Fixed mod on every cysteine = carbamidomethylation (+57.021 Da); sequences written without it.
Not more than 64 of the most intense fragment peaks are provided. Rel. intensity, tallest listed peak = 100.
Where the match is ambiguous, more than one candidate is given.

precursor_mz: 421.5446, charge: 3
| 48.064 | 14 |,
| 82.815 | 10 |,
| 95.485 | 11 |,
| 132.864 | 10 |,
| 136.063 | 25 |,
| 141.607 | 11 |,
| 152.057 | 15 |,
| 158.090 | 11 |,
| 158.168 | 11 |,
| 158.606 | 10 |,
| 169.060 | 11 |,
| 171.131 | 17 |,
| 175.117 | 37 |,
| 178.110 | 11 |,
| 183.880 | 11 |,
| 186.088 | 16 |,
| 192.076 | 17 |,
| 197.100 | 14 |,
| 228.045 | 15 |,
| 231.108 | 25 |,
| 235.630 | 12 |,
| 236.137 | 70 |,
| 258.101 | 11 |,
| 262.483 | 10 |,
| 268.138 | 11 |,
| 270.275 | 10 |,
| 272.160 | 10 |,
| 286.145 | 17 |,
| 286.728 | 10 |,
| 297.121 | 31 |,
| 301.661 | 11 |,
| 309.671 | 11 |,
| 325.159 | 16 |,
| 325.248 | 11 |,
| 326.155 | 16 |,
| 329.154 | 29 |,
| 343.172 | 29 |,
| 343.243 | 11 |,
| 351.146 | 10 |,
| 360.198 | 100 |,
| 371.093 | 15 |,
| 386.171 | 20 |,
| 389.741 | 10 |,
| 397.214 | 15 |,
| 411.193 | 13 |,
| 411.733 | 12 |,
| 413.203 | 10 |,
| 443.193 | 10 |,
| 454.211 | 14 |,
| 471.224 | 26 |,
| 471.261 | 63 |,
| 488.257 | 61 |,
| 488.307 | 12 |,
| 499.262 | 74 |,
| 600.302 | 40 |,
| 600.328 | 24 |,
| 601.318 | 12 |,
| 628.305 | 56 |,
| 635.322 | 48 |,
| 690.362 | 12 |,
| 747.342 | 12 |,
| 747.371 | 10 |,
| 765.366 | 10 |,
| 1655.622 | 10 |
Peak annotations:
y_1-NH3	158.090
y_1	175.117
b_2-NH3	197.100
b_3	329.154
y_3-NH3	343.172
y_3	360.198
b_4	386.171
y_4-NH3	471.224
y_4	488.257
b_5	499.262
b_6	628.305
y_5	635.322
y_6-NH3	747.342
Sequence: GRDGIEFQGQR
Confidence: high
Next best: -
Chemical formula: C52H83N19O18; Monoisotopic mass: 1261.6163 Da; Precursor error: -3.5 ppm; Intensity explained: 39%; Backbone bonds with an ion: 7 of 10; Taxon: Chlamydomonas reinhardtii; Precursor neutral mass: 1261.612 Da

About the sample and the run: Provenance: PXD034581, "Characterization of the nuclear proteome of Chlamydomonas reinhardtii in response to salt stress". The sample analysed here came from Chlamydomonas reinhardtii. Recorded for this sample: strain: CC-503 cw92 mt+; material: cells; extract: nuclear proteins; medium: TAP medium; time: 24 h. Protein cleavage by trypsin. MS instrument: maXis.